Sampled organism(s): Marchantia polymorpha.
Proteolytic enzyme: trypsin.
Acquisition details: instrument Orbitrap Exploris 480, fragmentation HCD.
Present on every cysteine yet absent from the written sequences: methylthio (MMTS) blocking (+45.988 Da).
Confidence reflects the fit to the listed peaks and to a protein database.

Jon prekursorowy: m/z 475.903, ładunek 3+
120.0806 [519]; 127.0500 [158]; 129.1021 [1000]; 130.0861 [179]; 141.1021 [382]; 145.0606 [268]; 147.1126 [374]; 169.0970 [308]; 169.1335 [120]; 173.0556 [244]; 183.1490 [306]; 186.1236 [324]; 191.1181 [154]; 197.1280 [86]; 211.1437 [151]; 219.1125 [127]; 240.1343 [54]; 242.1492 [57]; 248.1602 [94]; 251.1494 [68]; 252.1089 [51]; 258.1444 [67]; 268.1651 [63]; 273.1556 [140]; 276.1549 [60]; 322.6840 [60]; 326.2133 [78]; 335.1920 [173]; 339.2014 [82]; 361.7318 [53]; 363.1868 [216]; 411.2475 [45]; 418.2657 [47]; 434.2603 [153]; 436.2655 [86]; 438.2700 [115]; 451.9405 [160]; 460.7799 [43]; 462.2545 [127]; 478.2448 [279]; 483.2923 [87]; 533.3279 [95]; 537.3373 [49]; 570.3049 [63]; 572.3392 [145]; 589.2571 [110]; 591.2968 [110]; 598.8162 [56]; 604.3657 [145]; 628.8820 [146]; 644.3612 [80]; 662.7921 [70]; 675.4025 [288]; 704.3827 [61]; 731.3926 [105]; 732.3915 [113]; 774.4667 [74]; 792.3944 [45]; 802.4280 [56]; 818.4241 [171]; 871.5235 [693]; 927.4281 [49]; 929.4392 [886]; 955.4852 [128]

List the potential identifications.
DGGGAIHNIEVSEK (0.99)

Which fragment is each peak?
y1 147.1126 | y2 276.1549 | y3 363.1868 | y4 462.2545 | y5 591.2968 | y6 704.3827 | y7 818.4241 | y8 955.4852 | y8++ 478.2448 | y10++ 570.3049 | y11++ 598.8162 | b2 173.0556 | y1-H2O 129.1021 | y1-NH3 130.0861 | y2-H2O 258.1444 | a2 145.0606 | int GAI 242.1492
Probable co-eluting peptide: APLSGKPVAAVVSTK (3+, m/z 475.62): b2 169.0970 | y2 248.1602 | y3 335.1920 | y4 434.2603 | y5 533.3279 | y6 604.3657 | y7 675.4025 | y8 774.4667 | y9 871.5235